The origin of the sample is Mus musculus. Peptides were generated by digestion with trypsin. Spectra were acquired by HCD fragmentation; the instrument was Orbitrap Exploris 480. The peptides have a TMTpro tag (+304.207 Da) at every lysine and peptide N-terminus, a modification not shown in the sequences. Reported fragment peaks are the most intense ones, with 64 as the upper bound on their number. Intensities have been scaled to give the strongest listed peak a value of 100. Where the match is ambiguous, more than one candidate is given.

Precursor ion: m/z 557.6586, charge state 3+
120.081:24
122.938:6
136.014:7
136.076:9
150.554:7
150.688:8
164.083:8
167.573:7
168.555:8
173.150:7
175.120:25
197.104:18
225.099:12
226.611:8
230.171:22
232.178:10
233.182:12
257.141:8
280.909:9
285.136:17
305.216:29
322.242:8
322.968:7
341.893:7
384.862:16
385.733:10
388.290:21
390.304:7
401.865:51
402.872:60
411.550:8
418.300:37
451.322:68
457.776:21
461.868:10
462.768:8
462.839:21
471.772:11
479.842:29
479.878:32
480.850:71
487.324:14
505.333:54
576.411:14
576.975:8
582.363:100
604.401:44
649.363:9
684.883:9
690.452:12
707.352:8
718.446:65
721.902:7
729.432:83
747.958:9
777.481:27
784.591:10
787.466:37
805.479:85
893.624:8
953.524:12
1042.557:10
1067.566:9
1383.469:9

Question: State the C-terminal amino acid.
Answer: Lysine, symbol K.

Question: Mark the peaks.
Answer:
451.322 → y1
582.363 → y2
729.432 → y3
953.524 → y5
1067.566 → y6
418.300 → b1
505.333 → b2
604.401 → b3
718.446 → b4
805.479 → b5
471.772 → b6^2
487.324 → b2-H2O
787.466 → b5-H2O
462.768 → b6-H2O^2
390.304 → a1
576.411 → a3
690.452 → a4
777.481 → a5
197.104 → int SH-CO
225.099 → int SH
257.141 → int HF-CO
285.136 → int HF
120.081 → Imm-F
305.216 → whole tag

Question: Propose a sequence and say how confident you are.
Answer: LSVNSHFMK, probability 99%

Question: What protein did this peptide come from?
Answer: Acyl carrier protein, mitochondrial (Ndufab1, Q9CR21), residues 98 to 106.

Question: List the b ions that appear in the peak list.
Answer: b1, b2, b3, b4, b5 and b6.

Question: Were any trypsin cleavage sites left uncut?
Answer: Missed cleavages: none.